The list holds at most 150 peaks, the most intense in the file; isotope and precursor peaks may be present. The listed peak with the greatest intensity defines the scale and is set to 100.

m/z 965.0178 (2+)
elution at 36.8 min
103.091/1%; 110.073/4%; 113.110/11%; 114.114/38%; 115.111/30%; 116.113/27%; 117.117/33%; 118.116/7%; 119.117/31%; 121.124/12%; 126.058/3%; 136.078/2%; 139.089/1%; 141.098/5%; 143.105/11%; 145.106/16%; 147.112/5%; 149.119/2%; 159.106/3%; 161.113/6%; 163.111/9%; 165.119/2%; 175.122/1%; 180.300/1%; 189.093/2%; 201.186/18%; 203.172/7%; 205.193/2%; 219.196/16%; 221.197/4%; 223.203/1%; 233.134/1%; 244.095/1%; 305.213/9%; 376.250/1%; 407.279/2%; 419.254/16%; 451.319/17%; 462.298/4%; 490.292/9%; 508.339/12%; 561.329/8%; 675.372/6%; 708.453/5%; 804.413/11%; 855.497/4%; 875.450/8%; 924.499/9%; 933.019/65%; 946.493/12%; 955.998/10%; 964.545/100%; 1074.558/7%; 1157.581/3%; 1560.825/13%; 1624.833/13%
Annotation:
451.319 → y1 +K[iTRAQ8plex]
508.339 → y2 +G
708.453 → y4 +SI
855.497 → y5 +M[Oxidation]
419.254 → b1 +[iTRAQ8plex]-N
490.292 → b2 +A
561.329 → b3 +A
675.372 → b4 +N
804.413 → b5 +E
875.450 → b6 +A
946.493 → b7 +A
1157.581 → b9-CH4SO
462.298 → a2
933.019 → precursor-CH4SO++
305.213 → intact tag
113.110 → tag reporter
114.114 → tag reporter
115.111 → tag reporter
116.113 → tag reporter
117.117 → tag reporter
118.116 → tag reporter
119.117 → tag reporter
Shortlist:
1. [iTRAQ8plex]-NAANEAAQM[Oxidation]SIGK[iTRAQ8plex] [confident, 99%]
Elemental formula: C66[13C]14H137N23[15N]2O27S
Calculated monoisotopic mass: 1928.0247 Da
Precursor error: -1.9 ppm
Share of listed intensity explained: 55%
Backbone bonds with an ion: 11 of 12
From protein: Eukaryotic translation initiation factor 4E-1 (Lalb_Chr18g0055081, A0A6A4NZH5)
Protein positions: 186-198
Order not fixed by the main ion series: S10-I11

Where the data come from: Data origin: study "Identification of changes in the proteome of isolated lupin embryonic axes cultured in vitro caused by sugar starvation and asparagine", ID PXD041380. The study covers Lupinus albus and Lupinus mutabilis. Recorded for this sample: material: embryonic axes; time: 96 h in vitro culture; medium: Heller medium. The proteins were cleaved with trypsin. Instrument: Q Exactive.